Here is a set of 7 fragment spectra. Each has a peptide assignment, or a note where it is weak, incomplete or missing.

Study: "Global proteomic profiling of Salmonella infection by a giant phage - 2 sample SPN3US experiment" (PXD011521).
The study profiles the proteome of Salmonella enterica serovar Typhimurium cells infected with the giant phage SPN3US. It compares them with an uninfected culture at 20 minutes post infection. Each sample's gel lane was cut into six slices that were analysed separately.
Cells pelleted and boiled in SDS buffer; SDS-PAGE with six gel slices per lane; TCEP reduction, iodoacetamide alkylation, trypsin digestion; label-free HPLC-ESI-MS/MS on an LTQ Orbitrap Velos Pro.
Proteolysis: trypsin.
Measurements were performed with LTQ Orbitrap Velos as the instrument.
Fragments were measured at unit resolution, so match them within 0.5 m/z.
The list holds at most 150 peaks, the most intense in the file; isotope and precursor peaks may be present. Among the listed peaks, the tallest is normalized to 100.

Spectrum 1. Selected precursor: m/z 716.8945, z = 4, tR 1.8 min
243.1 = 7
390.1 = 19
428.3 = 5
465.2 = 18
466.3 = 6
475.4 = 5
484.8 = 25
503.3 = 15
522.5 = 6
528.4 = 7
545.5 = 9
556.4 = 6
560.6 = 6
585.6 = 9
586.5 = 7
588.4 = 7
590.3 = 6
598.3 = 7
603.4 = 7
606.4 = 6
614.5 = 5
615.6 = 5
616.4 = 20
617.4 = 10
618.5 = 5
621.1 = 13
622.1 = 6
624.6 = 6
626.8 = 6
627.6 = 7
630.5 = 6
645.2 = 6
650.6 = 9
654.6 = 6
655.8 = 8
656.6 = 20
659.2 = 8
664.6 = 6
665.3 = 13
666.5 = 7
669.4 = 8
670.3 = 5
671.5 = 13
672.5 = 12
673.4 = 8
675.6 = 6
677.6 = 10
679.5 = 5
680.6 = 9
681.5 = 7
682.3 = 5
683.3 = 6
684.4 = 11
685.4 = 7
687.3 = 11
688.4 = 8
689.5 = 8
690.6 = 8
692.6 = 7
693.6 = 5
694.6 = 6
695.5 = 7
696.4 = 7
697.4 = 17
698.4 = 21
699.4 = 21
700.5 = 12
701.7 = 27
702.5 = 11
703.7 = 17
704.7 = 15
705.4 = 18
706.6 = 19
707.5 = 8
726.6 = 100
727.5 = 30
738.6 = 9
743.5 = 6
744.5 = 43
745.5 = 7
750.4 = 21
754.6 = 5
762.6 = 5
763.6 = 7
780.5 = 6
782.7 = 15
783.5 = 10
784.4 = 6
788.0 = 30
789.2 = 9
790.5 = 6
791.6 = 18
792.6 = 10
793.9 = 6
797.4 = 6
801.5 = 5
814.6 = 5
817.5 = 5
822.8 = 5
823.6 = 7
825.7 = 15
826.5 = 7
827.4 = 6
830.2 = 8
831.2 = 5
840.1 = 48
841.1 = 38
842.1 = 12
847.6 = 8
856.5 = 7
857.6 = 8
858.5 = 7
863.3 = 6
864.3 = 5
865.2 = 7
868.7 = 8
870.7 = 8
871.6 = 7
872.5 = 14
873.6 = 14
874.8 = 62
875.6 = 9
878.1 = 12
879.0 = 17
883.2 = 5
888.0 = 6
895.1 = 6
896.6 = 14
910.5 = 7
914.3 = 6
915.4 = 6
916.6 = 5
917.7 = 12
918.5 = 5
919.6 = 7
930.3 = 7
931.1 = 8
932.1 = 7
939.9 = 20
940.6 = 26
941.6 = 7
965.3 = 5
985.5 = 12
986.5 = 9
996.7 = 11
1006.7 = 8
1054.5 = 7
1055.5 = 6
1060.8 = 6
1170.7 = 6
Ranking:
1. IEFLIQQLSINLPIADHAGALHFFR selected as M+1 (prob. 0.98)
Chemical formula: C135H207N35O34
Intensity explained: 28%
Cleavages seen: 12 of 24
Annotation: 726.6 is y13++; 874.8 is y23+++; 840.1 is y15++; 744.5 is b6; 788.0 is y21+++; 939.9 is y17++; 616.4 is b5; 390.1 is b3; 503.3 is b4; 825.7 is y22+++; 872.5 is b7; 985.5 is b8; 917.7 is y24+++; 996.7 is y18++; 617.4 is b5 M+1; 986.5 is b8 M+1; 745.5 is b6 M+1; 243.1 is b2; 606.4 is y4; 790.5 is y6

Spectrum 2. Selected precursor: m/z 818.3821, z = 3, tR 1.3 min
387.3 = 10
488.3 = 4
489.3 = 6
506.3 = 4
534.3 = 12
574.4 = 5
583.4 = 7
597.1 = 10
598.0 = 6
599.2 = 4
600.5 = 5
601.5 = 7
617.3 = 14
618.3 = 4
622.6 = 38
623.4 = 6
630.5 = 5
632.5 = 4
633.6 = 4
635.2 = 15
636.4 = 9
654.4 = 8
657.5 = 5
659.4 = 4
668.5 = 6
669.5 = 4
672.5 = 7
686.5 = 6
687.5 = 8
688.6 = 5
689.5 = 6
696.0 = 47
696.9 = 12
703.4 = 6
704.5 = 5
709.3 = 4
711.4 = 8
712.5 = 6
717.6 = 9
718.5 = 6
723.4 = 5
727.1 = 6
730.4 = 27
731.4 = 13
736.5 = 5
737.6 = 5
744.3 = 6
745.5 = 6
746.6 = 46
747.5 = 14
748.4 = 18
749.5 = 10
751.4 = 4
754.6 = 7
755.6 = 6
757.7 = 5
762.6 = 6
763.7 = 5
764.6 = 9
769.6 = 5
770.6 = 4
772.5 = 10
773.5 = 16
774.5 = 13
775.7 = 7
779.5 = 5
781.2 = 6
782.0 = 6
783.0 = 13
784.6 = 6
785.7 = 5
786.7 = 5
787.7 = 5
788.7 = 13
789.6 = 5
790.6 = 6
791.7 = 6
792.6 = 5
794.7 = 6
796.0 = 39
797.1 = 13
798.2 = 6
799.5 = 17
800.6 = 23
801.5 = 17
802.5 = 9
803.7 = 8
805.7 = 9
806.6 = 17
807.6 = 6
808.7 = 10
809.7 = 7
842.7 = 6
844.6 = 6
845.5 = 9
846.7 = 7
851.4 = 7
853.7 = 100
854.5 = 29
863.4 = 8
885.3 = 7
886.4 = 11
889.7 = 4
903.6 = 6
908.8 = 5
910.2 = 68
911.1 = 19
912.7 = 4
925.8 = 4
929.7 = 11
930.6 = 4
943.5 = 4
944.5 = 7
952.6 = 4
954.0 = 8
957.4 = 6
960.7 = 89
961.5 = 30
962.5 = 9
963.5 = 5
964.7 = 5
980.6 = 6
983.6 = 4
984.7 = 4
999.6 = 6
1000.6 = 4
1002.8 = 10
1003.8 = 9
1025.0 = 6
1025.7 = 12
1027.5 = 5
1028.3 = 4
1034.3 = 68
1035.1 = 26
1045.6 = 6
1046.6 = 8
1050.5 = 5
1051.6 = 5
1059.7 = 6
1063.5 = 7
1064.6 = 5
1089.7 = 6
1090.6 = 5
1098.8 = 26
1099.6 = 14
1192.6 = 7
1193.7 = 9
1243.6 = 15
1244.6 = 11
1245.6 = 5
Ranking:
1. AGEEFTIDVTFPEE(+14.02)YHAENLK (prob. 0.40)
2. AGEEFTIDVTFPE(+14.02)EYHAENLK (prob. 0.40)
3. AGEEFTIDVTFPEEYHAE(+14.02)NLK (prob. 0.10)
Annotation, taking the likeliest candidate: 853.7 is y14++; 960.7 is y16++; 910.2 is y15++; 1034.3 is y17++; 696.0 is y11++; 746.6 is y12++; 796.0 is y13++; 622.6 is y10++; 730.4 is b7-H2O; 1098.8 is y18++; 748.4 is b7; 635.2 is b6; 1243.6 is y10; 617.3 is b6-H2O; 731.4 is b7-H2O M+1; 534.3 is b5; 1244.6 is y10 M+1; 749.5 is b7 M+1; 387.3 is b4; 863.4 is b8; 711.4 is y6; 1063.5 is b10; 574.4 is y5; 1064.6 is b10 M+1; 618.3 is b6-H2O M+1

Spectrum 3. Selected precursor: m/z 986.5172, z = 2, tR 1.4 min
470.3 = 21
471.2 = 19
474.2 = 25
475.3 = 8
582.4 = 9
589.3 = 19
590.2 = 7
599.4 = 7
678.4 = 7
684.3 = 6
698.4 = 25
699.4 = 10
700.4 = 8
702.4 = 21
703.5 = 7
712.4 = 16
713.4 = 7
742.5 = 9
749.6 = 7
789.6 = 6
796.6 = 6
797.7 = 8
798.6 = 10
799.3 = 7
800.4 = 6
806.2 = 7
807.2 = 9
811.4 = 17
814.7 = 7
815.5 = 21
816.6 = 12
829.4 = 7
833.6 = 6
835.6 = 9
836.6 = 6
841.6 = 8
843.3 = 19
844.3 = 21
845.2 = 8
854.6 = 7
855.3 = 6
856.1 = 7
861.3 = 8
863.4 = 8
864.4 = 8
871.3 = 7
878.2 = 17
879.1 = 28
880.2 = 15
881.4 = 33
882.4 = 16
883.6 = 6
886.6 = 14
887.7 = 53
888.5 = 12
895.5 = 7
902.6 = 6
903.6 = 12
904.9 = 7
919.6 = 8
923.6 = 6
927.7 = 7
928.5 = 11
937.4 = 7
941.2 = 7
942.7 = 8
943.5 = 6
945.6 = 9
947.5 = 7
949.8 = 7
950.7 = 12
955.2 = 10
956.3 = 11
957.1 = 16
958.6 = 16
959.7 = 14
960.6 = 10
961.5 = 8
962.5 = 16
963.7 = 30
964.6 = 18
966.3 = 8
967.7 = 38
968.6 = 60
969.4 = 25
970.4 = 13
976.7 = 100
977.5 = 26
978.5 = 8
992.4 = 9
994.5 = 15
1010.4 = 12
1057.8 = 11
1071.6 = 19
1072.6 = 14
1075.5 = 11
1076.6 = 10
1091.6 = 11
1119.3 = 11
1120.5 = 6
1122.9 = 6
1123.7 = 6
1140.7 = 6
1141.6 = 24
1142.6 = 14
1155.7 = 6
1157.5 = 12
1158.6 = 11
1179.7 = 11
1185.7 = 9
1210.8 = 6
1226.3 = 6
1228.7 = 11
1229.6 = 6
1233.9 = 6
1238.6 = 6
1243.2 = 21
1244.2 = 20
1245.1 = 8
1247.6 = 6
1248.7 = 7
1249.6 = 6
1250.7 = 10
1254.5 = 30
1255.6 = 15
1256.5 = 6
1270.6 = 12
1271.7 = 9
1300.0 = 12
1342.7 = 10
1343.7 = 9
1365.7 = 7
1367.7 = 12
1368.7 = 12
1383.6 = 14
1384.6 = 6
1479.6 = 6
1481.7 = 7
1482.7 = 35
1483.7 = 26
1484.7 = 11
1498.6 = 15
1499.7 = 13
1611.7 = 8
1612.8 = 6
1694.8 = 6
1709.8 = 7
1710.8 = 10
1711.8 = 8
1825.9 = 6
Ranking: no confident match

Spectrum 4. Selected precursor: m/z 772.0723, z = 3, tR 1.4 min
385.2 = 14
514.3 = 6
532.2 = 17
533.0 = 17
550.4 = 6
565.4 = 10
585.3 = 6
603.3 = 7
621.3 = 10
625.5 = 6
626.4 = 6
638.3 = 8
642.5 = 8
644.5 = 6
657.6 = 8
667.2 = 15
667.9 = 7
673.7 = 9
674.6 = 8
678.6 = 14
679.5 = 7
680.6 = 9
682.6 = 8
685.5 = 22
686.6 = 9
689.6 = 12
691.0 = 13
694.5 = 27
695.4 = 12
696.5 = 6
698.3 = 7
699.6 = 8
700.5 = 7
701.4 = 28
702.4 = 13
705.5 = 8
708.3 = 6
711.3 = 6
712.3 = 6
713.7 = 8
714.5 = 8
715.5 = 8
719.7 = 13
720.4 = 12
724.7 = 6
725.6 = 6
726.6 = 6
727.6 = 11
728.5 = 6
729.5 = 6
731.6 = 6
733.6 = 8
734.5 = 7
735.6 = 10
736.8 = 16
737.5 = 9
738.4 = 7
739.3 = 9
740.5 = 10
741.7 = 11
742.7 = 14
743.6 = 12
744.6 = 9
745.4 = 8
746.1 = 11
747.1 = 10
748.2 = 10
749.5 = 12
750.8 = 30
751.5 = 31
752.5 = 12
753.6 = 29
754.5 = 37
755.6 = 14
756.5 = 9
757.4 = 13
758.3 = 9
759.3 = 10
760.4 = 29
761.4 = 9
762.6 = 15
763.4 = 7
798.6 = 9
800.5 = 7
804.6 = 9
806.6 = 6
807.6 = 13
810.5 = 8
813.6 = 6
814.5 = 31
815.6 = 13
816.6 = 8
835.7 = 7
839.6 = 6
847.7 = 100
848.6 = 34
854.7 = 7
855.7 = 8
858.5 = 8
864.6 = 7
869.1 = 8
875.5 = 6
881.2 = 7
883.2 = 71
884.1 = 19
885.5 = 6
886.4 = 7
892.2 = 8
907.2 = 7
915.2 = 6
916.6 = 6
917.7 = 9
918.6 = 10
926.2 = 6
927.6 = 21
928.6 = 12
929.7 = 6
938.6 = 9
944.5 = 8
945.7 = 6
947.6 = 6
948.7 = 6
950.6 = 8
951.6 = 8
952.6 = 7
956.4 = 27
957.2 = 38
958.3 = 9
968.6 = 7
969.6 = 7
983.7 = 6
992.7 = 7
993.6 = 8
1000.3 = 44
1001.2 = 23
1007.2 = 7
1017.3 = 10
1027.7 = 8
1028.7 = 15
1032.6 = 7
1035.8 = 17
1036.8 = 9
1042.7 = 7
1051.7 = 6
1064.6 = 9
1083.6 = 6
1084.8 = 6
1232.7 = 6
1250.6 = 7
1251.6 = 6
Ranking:
1. (+42.01)-DSASFAPLHNPAHLIGIAEALK (prob. 0.70)
Annotation: 847.7 is y16++; 883.2 is y17++; 1000.3 is y19++; 814.5 is y8; 701.4 is y7; 694.5 is b13++; 927.6 is y9; 1035.8 is y20++; 532.2 is b5-H2O; 385.2 is b4-H2O; 742.7 is y14++; 815.6 is y8 M+1; 807.6 is b15++; 702.4 is y7 M+1; 928.6 is y9 M+1; 621.3 is b6; 1064.6 is y10; 968.6 is b9; 1250.6 is b12; 644.5 is y6; 1251.6 is b12 M+1; 550.4 is b5

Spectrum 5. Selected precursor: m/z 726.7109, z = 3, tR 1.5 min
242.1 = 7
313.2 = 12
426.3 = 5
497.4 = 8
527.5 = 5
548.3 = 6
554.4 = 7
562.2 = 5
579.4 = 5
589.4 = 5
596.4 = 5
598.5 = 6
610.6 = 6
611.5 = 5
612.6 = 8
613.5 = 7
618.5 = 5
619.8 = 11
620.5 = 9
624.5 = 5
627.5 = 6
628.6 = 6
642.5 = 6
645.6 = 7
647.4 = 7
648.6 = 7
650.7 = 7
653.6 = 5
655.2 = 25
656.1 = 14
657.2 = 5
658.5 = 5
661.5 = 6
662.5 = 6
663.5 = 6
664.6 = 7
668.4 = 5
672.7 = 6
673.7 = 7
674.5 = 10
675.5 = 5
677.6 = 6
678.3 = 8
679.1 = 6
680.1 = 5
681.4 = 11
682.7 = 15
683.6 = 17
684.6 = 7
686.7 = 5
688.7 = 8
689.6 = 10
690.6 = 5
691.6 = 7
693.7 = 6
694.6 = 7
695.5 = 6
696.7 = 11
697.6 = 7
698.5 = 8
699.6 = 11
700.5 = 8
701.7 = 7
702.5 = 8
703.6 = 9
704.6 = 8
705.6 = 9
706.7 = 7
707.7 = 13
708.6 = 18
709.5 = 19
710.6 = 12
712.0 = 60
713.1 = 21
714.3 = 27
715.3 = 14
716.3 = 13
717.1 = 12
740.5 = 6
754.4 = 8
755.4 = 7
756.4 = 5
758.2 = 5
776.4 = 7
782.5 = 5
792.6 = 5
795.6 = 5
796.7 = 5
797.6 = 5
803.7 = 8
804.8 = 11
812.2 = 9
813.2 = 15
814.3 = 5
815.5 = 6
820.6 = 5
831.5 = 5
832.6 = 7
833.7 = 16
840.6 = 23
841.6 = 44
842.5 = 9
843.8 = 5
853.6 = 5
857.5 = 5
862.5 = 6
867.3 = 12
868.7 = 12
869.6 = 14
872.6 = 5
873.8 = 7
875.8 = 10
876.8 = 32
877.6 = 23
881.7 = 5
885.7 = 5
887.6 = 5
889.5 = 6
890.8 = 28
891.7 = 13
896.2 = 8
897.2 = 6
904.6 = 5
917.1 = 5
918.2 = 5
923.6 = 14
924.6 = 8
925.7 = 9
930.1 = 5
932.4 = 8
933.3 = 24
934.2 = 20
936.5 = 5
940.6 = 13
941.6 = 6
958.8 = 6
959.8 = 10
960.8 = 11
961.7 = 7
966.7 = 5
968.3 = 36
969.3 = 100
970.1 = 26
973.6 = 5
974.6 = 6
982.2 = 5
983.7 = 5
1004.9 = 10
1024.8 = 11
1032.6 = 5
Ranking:
1. IQALAGW(+15.99)IAGQIGADVNHATR (prob. 0.70)
Annotation: 969.3 is y19++; 712.0 is y14++; 841.6 is y16++; 876.8 is y17++; 813.2 is y15++; 869.6 is b8; 940.6 is y9 or b9; 313.2 is b3; 619.8 is y12++ or b12++; 497.4 is b5; 242.1 is b2; 426.3 is b4

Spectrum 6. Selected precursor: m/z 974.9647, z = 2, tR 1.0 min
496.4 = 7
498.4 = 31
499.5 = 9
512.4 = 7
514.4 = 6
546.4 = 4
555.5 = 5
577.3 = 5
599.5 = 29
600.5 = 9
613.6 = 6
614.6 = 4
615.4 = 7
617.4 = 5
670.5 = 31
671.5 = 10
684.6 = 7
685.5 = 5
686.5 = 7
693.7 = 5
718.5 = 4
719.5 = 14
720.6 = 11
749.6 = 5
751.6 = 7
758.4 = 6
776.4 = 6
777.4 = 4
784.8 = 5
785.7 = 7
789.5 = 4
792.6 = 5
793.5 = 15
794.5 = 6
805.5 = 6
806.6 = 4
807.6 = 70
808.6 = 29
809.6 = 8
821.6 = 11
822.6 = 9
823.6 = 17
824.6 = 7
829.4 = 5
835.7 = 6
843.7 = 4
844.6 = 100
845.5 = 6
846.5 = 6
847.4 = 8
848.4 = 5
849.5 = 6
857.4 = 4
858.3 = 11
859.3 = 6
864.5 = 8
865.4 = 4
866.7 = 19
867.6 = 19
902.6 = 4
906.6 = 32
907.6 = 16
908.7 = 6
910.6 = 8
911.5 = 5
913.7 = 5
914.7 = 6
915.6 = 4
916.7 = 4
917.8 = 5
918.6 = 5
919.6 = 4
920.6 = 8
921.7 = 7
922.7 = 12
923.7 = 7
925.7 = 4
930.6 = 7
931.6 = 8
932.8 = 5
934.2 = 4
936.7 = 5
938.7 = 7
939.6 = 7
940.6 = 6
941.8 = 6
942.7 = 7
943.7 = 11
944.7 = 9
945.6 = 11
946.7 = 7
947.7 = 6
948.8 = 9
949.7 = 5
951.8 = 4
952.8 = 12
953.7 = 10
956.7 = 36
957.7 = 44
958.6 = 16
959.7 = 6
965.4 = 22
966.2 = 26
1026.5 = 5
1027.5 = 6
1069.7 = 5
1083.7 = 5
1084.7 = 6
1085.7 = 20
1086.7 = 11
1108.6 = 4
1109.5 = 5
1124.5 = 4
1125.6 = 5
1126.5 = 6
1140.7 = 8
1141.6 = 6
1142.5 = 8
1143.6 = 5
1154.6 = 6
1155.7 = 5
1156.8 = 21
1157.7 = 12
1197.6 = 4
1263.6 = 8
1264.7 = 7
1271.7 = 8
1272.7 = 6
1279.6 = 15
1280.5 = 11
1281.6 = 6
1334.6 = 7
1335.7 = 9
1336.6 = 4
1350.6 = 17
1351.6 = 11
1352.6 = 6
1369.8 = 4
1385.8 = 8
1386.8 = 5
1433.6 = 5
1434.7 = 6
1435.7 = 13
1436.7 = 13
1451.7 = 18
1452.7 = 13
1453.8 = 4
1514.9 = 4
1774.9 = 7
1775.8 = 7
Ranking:
1. SEFAENDAYVH(+15.99)ATPLIR (prob. 0.65)
2. SEFAENDAYVHATP(+15.99)LIR (prob. 0.05)
Annotation, taking the likeliest candidate: 670.5 is y6; 498.4 is y4; 599.5 is y5; 966.2 is p-H2O++; 1156.8 is y10; 1085.7 is y9; 1451.7 is b13; 823.6 is y7; 1350.6 is b12; 793.5 is b7 or y14++; 1279.6 is b11; 1452.7 is b13 M+1; 922.7 is y8; 1157.7 is y10 M+1; 1280.5 is b11 M+1; 1086.7 is y9 M+1; 1351.6 is b12 M+1; 671.5 is y6 M+1; 600.5 is y5 M+1; 499.5 is y4 M+1; 1271.7 is y11; 1385.8 is y12; 864.5 is b8; 847.4 is b8-NH3; 824.6 is y7 M+1; 923.7 is y8 M+1; 1774.9 is b16; 1775.8 is b16 M+1; 776.4 is b7-NH3; 1027.5 is b9; 1434.7 is b13-NH3; 1126.5 is b10; 1272.7 is y11 M+1; 805.5 is y7-H2O; 1386.8 is y12 M+1; 1433.6 is b13-H2O; 1109.5 is b10-NH3; 848.4 is b8-NH3 M+1; 546.4 is b5-H2O; 1514.9 is y13; 865.4 is b8 M+1; 1108.6 is b10-H2O

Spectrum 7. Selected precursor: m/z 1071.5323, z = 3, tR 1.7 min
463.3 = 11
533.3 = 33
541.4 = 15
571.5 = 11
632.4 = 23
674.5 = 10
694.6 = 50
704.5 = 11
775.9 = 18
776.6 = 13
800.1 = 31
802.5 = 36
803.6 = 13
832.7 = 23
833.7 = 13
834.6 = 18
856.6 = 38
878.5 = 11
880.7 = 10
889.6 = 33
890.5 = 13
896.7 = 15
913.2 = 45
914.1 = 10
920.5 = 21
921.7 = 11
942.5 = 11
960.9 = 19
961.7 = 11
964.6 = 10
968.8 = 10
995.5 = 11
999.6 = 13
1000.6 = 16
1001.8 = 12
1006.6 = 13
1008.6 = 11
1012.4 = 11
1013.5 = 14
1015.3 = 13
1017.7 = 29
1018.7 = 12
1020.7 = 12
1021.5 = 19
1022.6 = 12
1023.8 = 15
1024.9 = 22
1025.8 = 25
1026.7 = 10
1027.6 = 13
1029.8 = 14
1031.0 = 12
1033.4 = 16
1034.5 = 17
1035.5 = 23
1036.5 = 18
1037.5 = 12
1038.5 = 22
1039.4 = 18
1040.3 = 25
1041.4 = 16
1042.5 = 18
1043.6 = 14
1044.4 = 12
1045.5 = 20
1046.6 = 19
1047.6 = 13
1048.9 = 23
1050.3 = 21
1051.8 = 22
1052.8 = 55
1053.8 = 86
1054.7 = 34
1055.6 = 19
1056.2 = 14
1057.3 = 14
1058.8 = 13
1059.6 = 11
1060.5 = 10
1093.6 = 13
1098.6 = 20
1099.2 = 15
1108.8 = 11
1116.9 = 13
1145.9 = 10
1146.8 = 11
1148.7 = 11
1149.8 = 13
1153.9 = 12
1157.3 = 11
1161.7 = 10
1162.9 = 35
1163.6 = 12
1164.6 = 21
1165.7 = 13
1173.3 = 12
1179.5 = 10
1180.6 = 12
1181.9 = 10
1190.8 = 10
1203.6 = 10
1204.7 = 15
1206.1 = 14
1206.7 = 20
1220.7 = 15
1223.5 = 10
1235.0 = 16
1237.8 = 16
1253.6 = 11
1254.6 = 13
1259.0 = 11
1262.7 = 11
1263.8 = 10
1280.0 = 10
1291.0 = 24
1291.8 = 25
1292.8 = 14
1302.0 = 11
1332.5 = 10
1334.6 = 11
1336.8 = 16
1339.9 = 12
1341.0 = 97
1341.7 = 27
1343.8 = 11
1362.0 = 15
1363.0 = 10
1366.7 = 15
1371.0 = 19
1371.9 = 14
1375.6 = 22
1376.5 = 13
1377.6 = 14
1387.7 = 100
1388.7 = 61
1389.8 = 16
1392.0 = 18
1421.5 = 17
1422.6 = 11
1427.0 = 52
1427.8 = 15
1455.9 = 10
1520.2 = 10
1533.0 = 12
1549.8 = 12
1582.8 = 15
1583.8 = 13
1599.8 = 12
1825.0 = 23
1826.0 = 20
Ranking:
1. KHEIISEAEAEVAE(+14.02)IQEQFQSGLVTAGER (prob. 0.60)
2. KHEIISEAEAE(+14.02)VAEIQEQFQSGLVTAGER (prob. 0.10)
Annotation, taking the likeliest candidate: 1341.0 is b24++; 1052.8 is y19++; 1427.0 is b26++; 802.5 is y8; 1162.9 is b20++; 533.3 is y5; 889.6 is y9; 1017.7 is y10; 632.4 is y6; 832.7 is b15++; 1164.6 is y11; 1098.6 is b19++; 1235.0 is b22++; 1336.8 is b12; 896.7 is b16++; 803.6 is y8 M+1; 1165.7 is y11 M+1; 999.6 is y10-H2O; 1549.8 is y14; 1018.7 is y10 M+1; 704.5 is b13++